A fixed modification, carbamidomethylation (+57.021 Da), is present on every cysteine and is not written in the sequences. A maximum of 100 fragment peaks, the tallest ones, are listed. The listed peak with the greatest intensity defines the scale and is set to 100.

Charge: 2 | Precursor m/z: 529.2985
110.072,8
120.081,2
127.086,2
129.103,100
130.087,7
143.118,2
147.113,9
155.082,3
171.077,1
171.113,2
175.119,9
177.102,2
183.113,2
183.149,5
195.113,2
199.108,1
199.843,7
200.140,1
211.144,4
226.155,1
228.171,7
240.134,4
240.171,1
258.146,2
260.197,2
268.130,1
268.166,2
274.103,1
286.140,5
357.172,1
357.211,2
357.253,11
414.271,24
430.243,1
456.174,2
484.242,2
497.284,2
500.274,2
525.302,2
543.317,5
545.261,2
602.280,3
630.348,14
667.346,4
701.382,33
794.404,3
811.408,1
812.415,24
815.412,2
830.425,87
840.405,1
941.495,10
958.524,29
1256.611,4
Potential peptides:
- VKEASEGPLK [secure, 99%]
Monoisotopic mass: 1056.5815 Da
Precursor error: +0.9 ppm
Share of listed intensity explained: 82%
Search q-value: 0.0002
Species: Apis mellifera
Neutral mass: 1056.582 Da
Residues the ladder does not order: none
Interpreted peaks: 127.09 = internal GP-CO | 129.10 = y1-H2O+ | 130.09 = y1-NH3+ | 147.11 = y1+ | 155.08 = internal GP | 211.14 = b2-NH3+ | 228.17 = b2+ | 258.15 = b5++ | 260.20 = y2+ | 268.17 = internal GPL | 274.10 = internal SEG | 357.21 = b3+ | 357.25 = y3+ | 414.27 = y4+ | 525.30 = y5-H2O+ | 543.32 = y5+ | 630.35 = y6+ | 701.38 = y7+ | 812.42 = y8-H2O+ | 830.43 = y8+ | 941.50 = y9-NH3+ | 958.52 = y9+

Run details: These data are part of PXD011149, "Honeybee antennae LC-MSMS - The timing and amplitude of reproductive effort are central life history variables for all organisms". The sample derives from Apis mellifera. The sample was digested using trypsin. Acquisition instrument: Q Exactive.